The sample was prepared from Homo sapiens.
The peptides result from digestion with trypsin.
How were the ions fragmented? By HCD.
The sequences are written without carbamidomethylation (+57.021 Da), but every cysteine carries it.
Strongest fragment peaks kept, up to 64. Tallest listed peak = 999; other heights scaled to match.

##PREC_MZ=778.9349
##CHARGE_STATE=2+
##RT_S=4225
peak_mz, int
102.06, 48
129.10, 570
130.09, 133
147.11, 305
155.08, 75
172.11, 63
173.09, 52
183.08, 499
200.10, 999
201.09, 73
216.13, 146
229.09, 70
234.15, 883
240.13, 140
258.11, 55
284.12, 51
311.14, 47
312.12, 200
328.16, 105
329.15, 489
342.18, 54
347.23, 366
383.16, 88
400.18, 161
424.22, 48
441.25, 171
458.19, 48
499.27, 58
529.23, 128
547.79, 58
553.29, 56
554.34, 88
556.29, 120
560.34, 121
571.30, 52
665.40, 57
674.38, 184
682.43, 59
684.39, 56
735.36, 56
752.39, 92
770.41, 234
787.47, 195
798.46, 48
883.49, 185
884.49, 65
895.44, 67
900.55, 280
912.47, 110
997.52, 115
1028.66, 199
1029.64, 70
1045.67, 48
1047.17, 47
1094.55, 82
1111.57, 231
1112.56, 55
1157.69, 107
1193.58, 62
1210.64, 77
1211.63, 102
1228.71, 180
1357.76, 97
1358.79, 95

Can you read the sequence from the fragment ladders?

The precursor at m/z 778.9349, charge 2+, has a neutral mass of 1555.855 Da.

y-ion series, C-terminus onward, starting at 19.018 (water plus a proton):
y1 147.11: +128.09 = K
y2 234.15: +87.04 = S
y3 347.23: +113.08 = L/I
y5 560.34: +213.11 = a mass that would fit G + R, or N + V
y6 674.38: +114.04 = N
y7 787.47: +113.09 = L/I
y8 900.55: +113.08 = L/I
y9 1028.66: +128.11 = K
y10 1157.69: +129.03 = E
y11 1228.71: +71.02 = A
y12 1357.76: +129.05 = E
End of the y ladder to MH+: 199.10 = a mass that would fit A + Q

b series, N-terminal residue first, counted from a proton (1.007):
b2 200.10: +199.09 = a mass that would fit A + Q
b3 329.15: +129.05 = E
b4 400.18: +71.03 = A
b5 529.23: +129.05 = E
b7 770.41: +241.18 = a mass that would fit K + L/I
b8 883.49: +113.08 = L/I
b9 997.52: +114.03 = N
b10 1111.57: +114.05 = N
b11 1210.64: +99.07 = V
The gap from the last b ion to the whole peptide (MH+, less water) is 328.21, which corresponds to an unresolved gap

The steps fix [199.09]EAEKLLNNVLSK, where a mass stands for residues that they leave open. I and L are not distinguished.

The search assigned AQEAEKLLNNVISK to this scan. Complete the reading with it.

199.09: AQ, 199.096 by calculation
Calculated mass 1555.857 Da; observed 1555.855 Da.

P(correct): 99%
Explained peaks: 102.06 imm. E, 129.10 y1-H2O, 130.09 y1-NH3, 147.11 y1, 172.11 a2, 173.09 int. EA-CO, 183.08 b2-NH3, 200.10 b2, 201.09 int. EA, 216.13 y2-H2O, 229.09 int. NN, 234.15 y2, 258.11 int. QE, 311.14 b3-H2O, 312.12 b3-NH3, 328.16 int. NNV, 329.15 b3, 347.23 y3, 383.16 b4-NH3, 400.18 b4, 441.25 int. LNNV, 458.19 int. QEAE, 499.27 b9++, 529.23 b5, 556.29 b10++, 560.34 y5, 674.38 y6, 752.39 b7-H2O, 770.41 b7, 787.47 y7, 883.49 b8, 900.55 y8, 997.52 b9, 1028.66 y9, 1094.55 b10-NH3, 1111.57 b10, 1157.69 y10, 1210.64 b11, 1228.71 y11, 1357.76 y12